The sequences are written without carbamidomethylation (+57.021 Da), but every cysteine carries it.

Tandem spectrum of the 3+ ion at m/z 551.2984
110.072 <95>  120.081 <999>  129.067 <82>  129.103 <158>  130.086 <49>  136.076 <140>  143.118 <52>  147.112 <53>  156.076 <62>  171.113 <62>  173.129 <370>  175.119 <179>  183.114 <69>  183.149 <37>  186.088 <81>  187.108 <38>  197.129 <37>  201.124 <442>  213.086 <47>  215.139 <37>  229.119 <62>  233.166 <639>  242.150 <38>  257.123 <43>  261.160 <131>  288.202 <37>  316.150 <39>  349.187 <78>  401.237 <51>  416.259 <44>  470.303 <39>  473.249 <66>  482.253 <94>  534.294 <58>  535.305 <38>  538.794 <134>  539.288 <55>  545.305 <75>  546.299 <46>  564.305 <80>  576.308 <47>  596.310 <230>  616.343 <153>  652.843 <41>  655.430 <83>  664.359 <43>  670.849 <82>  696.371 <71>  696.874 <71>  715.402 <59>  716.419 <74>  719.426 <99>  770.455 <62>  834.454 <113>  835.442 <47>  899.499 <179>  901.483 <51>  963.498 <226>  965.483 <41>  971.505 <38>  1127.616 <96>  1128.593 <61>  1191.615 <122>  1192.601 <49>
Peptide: FISLN(deam)IEDGKLM(ox)VR (firm)
Modifications: deamidation on N5 and oxidation on M12
Precursor error: +5.0 ppm
Backbone bonds with an ion: 9 of 13
Organism: Homo sapiens
Residues whose order the peaks leave open: F1-I2, G9-L11, M12-V13
Assigned peaks:
110.072 <95> [none]  120.081 <999> [immonium F]  129.067 <82> [none]  129.103 <158> [none]  130.086 <49> [none]  136.076 <140> [none]  143.118 <52> [none]  147.112 <53> [none]  156.076 <62> [none]  171.113 <62> [none]  173.129 <370> [internal IS-28]  175.119 <179> [y1]  183.114 <69> [internal IS-18]  183.149 <37> [none]  186.088 <81> [none]  187.108 <38> [none]  197.129 <37> [none]  201.124 <442> [internal IS]  213.086 <47> [none]  215.139 <37> [none]  229.119 <62> [internal LN(deam)]  233.166 <639> [a2]  242.150 <38> [none]  257.123 <43> [none]  261.160 <131> [b2]  288.202 <37> [none]  316.150 <39> [internal SLN(deam)]  349.187 <78> [none]  401.237 <51> [none]  416.259 <44> [none]  470.303 <39> [none]  473.249 <66> [y8-18(2+)]  482.253 <94> [y8(2+)]  534.294 <58> [none]  535.305 <38> [none]  538.794 <134> [y9(2+)]  539.288 <55> [none]  545.305 <75> [prec-18(3+)]  546.299 <46> [none]  564.305 <80> [y10-64(2+)]  576.308 <47> [b5]  596.310 <230> [y10(2+)]  616.343 <153> [b11(2+)]  652.843 <41> [y11(2+)]  655.430 <83> [y6-64]  664.359 <43> [none]  670.849 <82> [none]  696.371 <71> [y12(2+)]  696.874 <71> [y12(2+) 13C]  715.402 <59> [none]  716.419 <74> [none]  719.426 <99> [y6]  770.455 <62> [y7-64]  834.454 <113> [y7]  835.442 <47> [none]  899.499 <179> [y8-64]  901.483 <51> [none]  963.498 <226> [y8]  965.483 <41> [none]  971.505 <38> [none]  1127.616 <96> [y10-64]  1128.593 <61> [none]  1191.615 <122> [y10]  1192.601 <49> [none]

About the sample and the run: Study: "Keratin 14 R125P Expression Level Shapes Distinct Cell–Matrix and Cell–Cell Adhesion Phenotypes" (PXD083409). Sample organism: Homo sapiens. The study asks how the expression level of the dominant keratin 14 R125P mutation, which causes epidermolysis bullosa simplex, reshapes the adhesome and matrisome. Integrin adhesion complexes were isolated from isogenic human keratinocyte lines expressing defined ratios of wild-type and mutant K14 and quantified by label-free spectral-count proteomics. Experimental condition: material: integrin adhesion complexes from keratinocytes; time: 72 h culture; extract: DTBP-crosslinked integrin adhesion complex isolation, in-gel trypsin digestion. Digest: trypsin. Note that the instrument was Q Exactive HF.